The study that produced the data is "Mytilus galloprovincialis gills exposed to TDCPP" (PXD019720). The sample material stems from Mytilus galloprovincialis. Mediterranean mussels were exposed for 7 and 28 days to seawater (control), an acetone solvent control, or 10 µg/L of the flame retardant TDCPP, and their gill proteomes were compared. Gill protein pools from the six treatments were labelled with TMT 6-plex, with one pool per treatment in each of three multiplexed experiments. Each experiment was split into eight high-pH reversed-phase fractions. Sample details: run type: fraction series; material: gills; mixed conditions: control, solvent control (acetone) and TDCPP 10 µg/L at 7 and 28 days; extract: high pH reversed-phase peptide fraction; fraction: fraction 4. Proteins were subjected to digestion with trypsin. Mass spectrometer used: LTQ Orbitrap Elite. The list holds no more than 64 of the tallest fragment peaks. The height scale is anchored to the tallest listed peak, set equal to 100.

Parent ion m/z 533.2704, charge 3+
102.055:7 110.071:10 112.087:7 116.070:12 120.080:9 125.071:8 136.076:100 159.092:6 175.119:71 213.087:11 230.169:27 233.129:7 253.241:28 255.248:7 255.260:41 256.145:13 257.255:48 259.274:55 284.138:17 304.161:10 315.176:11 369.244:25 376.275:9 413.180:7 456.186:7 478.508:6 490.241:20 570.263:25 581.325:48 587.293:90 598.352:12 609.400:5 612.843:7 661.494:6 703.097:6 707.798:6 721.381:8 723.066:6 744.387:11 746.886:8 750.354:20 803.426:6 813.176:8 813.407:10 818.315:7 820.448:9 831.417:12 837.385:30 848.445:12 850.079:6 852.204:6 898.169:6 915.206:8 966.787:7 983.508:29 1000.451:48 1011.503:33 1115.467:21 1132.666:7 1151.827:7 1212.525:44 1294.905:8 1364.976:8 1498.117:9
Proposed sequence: [TMT6plex]-RPDYSYPWER (99%)
Mass error: +0.4 ppm | From protein: protein-glutamine gamma-glutamyltransferase (MGAL_10B067886, A0A8B6FD26) | Organism: Mytilus galloprovincialis | Measured neutral mass: 1596.789 Da
Peaks accounted for: y1 +R = 175.119 | y2 +E = 304.161 | y3 +W = 490.241 | y4 +P = 587.293 | y5 +Y = 750.354 | y6 +S = 837.385 | y7 +Y = 1000.451 | y8 +D = 1115.467 | y9 +P = 1212.525 | b3 +[TMT6plex]-RPD = 598.352 | b5 +YS = 848.445 | b6 +Y = 1011.503 | y4-NH3 = 570.263 | b3-NH3 = 581.325 | b4-NH3 = 744.387 | b5-NH3 = 831.417 | a5 = 820.448 | a6 = 983.508 | internal PD = 213.087 | internal PW-CO = 256.145 | internal PW = 284.138 | internal PWE = 413.180 | E immonium = 102.055 | R-NH3 immonium = 112.087 | Y immonium = 136.076 | W immonium = 159.092 | tag ion = 230.169